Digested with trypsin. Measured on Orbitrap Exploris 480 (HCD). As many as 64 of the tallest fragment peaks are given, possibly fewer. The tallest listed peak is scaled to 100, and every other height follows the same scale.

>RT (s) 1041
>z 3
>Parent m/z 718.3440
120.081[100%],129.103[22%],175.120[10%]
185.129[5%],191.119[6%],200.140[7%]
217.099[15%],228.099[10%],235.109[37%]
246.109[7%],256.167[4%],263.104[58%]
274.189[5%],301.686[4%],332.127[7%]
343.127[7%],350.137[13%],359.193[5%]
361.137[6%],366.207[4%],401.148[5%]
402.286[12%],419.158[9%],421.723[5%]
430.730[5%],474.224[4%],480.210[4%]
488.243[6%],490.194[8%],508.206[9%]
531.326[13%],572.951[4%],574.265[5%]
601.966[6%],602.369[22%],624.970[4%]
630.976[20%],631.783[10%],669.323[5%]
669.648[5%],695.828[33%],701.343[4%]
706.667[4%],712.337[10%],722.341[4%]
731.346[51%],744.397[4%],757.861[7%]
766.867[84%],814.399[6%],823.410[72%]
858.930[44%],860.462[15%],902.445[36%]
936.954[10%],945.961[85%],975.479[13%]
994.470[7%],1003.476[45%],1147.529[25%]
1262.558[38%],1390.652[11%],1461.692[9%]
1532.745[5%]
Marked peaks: y1 175.120, y2 274.189, y3 402.286, y4 531.326, y5 602.369, y5^2 301.686, y6^2 366.207, y7^2 430.730, y8 975.479, y8^2 488.243, y10 1147.529, y10^2 574.265, y11 1262.558, y11^2 631.783, y12 1390.652, y12^2 695.828, y13 1461.692, y13^2 731.346, y14^2 766.867, y15^2 823.410, y16^2 858.930, y17^2 902.445, y17^3 601.966, y18^2 945.961, y18^3 630.976, y19^2 1003.476, y19^3 669.323, b2 263.104, b3 350.137, b5 508.206, y7-18^2 421.723, y13-18^2 722.341, y14-18^2 757.861, y15-18^2 814.399, y18-18^2 936.954, y19-18^2 994.470, b3-18 332.127, b4-18 419.158, b5-18 490.194, a2 235.109, a5 480.210, parent-18^3 712.337, AL internal 185.129, AK internal 200.140, SSA-18 internal 228.099, SSA internal 246.109, ALA internal 256.167, SSAL internal 359.193, DSSA internal 361.137, immonium F 120.081
Peptide call: FDSSALAAKDGDDEEAEKVR (0.99)
Elemental formula: C89H141N25O37
Calculated mass: 2151.9920 Da
Precursor mass error: +8.4 ppm
Matched intensity: 91%
Cleavages seen: 18 of 19
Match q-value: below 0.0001